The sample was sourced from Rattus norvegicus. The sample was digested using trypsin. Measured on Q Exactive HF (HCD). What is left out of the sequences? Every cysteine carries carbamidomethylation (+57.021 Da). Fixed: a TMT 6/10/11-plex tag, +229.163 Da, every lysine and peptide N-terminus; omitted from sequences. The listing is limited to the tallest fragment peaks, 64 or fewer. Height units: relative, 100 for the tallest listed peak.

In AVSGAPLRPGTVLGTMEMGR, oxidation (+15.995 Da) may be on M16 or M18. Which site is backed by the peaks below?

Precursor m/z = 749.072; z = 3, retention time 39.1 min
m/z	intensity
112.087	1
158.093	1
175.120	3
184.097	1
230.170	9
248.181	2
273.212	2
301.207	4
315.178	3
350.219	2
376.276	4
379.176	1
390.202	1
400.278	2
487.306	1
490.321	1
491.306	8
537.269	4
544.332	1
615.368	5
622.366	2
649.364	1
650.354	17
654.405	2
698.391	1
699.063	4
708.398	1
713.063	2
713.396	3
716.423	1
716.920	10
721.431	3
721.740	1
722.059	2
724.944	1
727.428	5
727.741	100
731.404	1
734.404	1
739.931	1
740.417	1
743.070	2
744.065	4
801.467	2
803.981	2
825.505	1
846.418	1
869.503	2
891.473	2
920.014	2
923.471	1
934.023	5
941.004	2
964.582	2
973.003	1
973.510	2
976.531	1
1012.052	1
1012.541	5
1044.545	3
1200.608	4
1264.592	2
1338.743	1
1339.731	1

Supporting ion data: y3 at 379.176, b16 2+ at 869.503 and b17 2+ at 934.023. Fit: M18, not M16. The modified site is M18, giving AVSGAPLRPGTVLGTMEM[+15.9949]GR.

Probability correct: 98%
Fragment annotation: imm R-NH3 at 112.087, y1-NH3 at 158.093, y1 at 175.120, cleaved tag at 230.170, a1 at 273.212, b1 at 301.207, y3-CH4SO at 315.178, y3 at 379.176, b2 at 400.278, b3 at 487.306, b8 2+ at 491.306, b4 at 544.332, b5 at 615.368, b13-NH3 2+ at 716.423, b13 2+ at 724.944, precursor-CH4SO 3+ at 727.741, precursor-H2O 3+ at 743.070, b15 2+ at 803.981, b7 at 825.505, y8-CH4SO at 846.418, b16 2+ at 869.503, y18-CH4SO 2+ at 891.473, y18 2+ at 923.471, b17 2+ at 934.023, y19-CH4SO 2+ at 941.004, b8-NH3 at 964.582, y19 2+ at 973.003, y19 2+ iso1 at 973.510, y12-CH4SO at 1200.608, y12 at 1264.592